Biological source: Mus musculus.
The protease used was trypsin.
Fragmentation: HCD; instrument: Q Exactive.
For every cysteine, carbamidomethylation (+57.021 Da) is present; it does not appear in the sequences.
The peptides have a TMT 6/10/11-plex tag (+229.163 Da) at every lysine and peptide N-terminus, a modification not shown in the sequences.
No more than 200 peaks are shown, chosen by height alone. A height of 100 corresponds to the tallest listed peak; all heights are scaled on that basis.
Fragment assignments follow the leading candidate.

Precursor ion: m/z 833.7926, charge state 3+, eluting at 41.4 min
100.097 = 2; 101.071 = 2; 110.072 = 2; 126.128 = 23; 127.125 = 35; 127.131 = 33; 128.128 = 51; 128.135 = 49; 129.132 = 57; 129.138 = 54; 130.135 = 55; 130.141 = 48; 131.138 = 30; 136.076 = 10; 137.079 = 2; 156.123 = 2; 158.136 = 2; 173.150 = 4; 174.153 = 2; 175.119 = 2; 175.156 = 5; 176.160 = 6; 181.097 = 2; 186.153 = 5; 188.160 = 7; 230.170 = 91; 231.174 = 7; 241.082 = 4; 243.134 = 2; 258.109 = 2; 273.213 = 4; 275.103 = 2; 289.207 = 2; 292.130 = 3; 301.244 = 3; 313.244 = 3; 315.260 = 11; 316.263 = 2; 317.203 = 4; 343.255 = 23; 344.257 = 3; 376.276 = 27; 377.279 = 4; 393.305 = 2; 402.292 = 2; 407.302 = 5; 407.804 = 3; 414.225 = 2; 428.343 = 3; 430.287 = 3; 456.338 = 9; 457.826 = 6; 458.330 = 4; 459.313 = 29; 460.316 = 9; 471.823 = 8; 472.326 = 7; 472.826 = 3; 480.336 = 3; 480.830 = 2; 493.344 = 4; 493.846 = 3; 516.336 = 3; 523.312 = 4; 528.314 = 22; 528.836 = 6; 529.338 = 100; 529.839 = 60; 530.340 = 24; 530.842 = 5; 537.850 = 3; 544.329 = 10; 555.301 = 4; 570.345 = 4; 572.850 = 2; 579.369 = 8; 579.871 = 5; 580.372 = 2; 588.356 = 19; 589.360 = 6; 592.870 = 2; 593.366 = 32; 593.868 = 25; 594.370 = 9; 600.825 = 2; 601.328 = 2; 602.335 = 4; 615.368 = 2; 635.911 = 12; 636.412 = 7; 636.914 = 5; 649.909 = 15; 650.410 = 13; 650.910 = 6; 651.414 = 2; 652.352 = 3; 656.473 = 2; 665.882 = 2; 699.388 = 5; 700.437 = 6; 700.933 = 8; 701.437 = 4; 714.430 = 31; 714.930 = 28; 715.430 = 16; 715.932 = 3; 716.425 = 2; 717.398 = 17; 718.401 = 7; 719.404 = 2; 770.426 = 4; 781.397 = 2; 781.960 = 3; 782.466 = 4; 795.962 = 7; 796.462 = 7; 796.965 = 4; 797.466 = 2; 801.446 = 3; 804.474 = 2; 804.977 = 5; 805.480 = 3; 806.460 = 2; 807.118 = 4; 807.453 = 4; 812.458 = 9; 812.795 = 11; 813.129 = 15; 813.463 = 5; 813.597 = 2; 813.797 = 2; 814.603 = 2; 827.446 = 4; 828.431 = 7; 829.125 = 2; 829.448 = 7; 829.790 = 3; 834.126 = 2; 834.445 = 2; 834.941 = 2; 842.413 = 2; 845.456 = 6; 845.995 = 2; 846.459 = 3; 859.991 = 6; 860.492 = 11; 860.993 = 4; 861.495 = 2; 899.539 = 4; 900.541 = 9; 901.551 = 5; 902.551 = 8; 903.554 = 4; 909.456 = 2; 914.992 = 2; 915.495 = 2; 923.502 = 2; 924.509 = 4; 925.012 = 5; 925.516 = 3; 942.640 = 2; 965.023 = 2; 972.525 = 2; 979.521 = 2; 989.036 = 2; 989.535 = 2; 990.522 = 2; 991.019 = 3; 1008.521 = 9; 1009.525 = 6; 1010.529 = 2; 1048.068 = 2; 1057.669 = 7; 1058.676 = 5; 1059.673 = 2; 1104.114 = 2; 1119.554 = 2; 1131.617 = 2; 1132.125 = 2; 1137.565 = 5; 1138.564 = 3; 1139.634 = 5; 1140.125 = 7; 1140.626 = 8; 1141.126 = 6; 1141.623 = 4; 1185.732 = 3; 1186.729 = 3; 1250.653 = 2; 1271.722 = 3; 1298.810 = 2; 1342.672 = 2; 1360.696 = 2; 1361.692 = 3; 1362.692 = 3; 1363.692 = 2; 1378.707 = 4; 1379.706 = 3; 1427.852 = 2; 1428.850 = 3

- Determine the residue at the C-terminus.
  That is lysine (K).

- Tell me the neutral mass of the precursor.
  With 1.00728 as the proton mass, (m/z − 1.00728) × 3 = 2498.356 Da.

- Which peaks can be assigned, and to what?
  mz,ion
376.276,y1 +K
523.312,y2 +M(ox)
652.352,y3 +E
781.397,y4 +E
909.456,y5 +Q
343.255,b1 +L
456.338,b2 +I
813.597,b3 +K
407.302,b3++
942.640,b4 +E
471.823,b4++
1057.669,b5 +D
529.338,b5++
1185.732,b6 +Q
593.366,b6++
1298.810,b7 +L
649.909,b7++
1427.852,b8 +E
714.430,b8++
795.962,b9++ +Y
859.991,b10++ +Q
924.509,b11++ +E
989.036,b12++ +E
459.313,y2-CH4SO
588.356,y3-CH4SO
717.398,y4-CH4SO
845.456,y5-CH4SO
1008.521,y6-CH4SO
1137.565,y7-CH4SO
1250.653,y8-CH4SO
1378.707,y9-CH4SO
315.260,a1
428.343,a2
812.458,parent-CH4SO+++
602.335,int(KED)
101.071,imm(Q)
136.076,imm(Y)
230.170,intact tag
126.128,tag reporter
127.125,tag reporter
127.131,tag reporter
128.128,tag reporter
128.135,tag reporter
129.132,tag reporter
129.138,tag reporter
130.135,tag reporter
130.141,tag reporter
131.138,tag reporter
137.079,imm(Y) isotope
231.174,intact tag isotope
316.263,a1 isotope
344.257,b1 isotope
377.279,y1 isotope
407.804,b3++ isotope
460.316,y2-CH4SO isotope
472.326,b4++ isotope
472.826,b4++ 2nd isotope
529.839,b5++ isotope
530.340,b5++ 2nd isotope
530.842,b5++ 3rd isotope
589.360,y3-CH4SO isotope
593.868,b6++ isotope
594.370,b6++ 2nd isotope
650.410,b7++ isotope
650.910,b7++ 2nd isotope
651.414,b7++ 3rd isotope
714.930,b8++ isotope
715.430,b8++ 2nd isotope
715.932,b8++ 3rd isotope
718.401,y4-CH4SO isotope
719.404,y4-CH4SO 2nd isotope
796.462,b9++ isotope
796.965,b9++ 2nd isotope
797.466,b9++ 3rd isotope
812.795,parent-CH4SO+++ isotope
813.129,parent-CH4SO+++ 2nd isotope
813.463,parent-CH4SO+++ 3rd isotope
814.603,b3 isotope
846.459,y5-CH4SO isotope
860.492,b10++ isotope
860.993,b10++ 2nd isotope
861.495,b10++ 3rd isotope
925.012,b11++ isotope
925.516,b11++ 2nd isotope
989.535,b12++ isotope
1009.525,y6-CH4SO isotope
1010.529,y6-CH4SO 2nd isotope
1058.676,b5 isotope
1059.673,b5 2nd isotope
1138.564,y7-CH4SO isotope
1186.729,b6 isotope
1379.706,y9-CH4SO isotope
1428.850,b8 isotope

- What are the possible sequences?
  LIKEDQLEYQEEM(ox)K
Match probability: 99%

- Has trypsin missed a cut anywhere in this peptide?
  n = 1; after K3.

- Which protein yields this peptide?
  Dedicator of cytokinesis protein 9 (Dock9, Q8BIK4), residues 2023 to 2036.